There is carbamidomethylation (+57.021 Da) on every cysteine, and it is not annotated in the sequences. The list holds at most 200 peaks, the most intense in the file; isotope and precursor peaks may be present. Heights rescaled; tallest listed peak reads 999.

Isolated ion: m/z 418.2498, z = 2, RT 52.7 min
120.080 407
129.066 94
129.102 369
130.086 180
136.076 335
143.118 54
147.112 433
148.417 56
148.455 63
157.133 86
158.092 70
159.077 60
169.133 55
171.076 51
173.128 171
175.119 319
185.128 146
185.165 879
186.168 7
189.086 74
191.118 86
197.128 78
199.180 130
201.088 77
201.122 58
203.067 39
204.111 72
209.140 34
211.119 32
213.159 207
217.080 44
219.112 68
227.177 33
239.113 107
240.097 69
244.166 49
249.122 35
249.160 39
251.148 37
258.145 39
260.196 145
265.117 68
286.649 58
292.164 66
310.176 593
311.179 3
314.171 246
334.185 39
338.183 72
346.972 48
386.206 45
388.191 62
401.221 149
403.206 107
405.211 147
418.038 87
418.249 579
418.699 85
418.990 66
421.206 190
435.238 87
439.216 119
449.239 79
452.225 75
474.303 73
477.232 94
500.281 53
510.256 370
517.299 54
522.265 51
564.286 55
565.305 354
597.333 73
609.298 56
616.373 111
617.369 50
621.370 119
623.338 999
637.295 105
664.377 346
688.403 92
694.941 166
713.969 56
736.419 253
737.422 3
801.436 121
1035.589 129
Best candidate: VILAEYK (99%)
Molecular formula: C40H66N8O11; Calculated mass: 834.4851 Da; Intensity explained: 51%; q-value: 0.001; Observed mass: 834.485 Da
Assigned peaks: 147.11 y1; 310.18 y2; 439.22 y3; 510.26 y4; 623.34 y5; 736.42 y6; 213.16 b2; 129.10 y1-H2O; 130.09 y1-NH3; 292.16 y2-H2O; 421.21 y3-H2O; 185.17 a2; 418.25 prec(2+); 157.13 int. LA-CO; 185.13 int. LA; 201.09 int. AE; 314.17 int. LAE; 477.23 int. LAEY; 136.08 immonium Y; 186.17 a2 13C; 311.18 y2 13C; 737.42 y6 13C

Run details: Spermatostyles microdissected from seminal vesicles, sperm removed, solubilised in Laemmli buffer, separated by SDS-PAGE into 4 slices, in-gel trypsin digestion; nanoLC C18 90 min gradient on Orbitrap Fusion Lumos, data-dependent top-20 CID MS/MS. Enzyme: trypsin. Instrument = Orbitrap Fusion Lumos.